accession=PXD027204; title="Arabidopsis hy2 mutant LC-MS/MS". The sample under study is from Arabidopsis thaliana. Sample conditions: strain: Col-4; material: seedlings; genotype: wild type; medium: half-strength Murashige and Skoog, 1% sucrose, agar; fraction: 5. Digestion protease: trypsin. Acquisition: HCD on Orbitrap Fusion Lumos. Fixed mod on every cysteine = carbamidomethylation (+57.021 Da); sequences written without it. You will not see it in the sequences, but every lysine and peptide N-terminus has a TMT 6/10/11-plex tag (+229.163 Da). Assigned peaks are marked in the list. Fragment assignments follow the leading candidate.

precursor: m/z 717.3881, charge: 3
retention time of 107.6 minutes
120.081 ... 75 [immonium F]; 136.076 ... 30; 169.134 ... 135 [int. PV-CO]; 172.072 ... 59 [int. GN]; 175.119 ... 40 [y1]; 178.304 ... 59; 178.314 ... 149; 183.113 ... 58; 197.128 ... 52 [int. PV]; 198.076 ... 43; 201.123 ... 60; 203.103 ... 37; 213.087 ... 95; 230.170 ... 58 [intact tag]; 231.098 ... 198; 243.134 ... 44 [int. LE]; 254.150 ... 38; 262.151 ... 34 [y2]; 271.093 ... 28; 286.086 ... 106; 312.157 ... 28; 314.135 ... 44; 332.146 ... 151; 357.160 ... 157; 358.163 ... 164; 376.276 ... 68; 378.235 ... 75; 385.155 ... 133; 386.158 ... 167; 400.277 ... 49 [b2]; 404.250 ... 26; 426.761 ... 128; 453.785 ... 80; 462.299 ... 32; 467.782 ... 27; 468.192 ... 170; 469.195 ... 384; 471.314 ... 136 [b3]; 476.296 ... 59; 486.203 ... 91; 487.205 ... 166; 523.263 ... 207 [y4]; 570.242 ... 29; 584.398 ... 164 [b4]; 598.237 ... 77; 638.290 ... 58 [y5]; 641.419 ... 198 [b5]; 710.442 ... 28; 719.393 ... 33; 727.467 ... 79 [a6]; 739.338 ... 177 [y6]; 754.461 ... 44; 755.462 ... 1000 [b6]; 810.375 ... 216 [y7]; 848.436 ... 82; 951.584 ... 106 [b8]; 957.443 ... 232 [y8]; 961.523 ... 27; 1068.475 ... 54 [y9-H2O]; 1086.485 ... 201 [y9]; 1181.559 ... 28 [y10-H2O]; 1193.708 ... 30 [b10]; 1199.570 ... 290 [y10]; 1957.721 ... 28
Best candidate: GIAIGNPVLEFATDFNSR - 0.99
Modifications: only the fixed ones
Theoretical neutral mass: 2149.1371 Da
Mass error: +2.5 ppm
Cleavages seen: 14 of 17
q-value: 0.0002
Measured neutral mass: 2149.142 Da
Residues whose order the peaks leave open: G1-I2, P7-V8, F15-N16